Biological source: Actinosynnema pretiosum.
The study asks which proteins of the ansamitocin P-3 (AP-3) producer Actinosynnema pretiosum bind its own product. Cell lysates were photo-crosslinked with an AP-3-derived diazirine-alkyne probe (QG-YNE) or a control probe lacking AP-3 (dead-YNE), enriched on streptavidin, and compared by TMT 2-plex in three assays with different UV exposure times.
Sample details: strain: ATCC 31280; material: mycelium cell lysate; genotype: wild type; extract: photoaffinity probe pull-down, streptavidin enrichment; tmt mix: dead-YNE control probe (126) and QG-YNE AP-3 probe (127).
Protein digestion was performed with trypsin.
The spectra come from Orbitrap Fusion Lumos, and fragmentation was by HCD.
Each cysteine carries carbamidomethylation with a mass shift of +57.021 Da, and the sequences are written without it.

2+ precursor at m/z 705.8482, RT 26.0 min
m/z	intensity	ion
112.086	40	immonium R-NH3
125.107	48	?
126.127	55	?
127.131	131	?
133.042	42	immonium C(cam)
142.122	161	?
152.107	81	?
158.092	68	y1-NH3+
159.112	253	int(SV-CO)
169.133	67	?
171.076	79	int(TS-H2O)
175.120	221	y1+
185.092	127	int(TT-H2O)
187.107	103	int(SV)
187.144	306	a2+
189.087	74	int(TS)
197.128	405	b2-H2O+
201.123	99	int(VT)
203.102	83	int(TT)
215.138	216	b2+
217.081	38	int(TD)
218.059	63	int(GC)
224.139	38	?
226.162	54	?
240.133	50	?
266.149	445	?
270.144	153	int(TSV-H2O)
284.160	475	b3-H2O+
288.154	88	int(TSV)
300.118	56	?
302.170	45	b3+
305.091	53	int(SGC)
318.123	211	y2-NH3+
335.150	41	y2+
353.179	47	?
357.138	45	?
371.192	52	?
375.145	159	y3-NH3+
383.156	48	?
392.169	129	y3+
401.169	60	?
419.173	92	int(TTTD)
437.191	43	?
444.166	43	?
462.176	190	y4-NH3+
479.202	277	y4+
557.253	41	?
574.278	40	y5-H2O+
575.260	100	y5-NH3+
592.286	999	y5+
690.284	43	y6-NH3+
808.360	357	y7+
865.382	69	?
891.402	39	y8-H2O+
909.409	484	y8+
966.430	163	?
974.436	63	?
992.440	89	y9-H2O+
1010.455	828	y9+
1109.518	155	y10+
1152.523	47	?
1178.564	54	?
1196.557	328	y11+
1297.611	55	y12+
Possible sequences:
1) LTSVTTTDLSGCR 99%
Modifications: only the fixed ones | Chemical formula: C56H99N17O23S | Calculated mass: 1409.6820 Da | Explained intensity: 80% | Bonds covered: 11 of 12 | Protein: biotin carboxylase (KCV87_34620, A0AA45R489) | Neutral mass: 1409.682 Da | Order taken from the database: T7-D8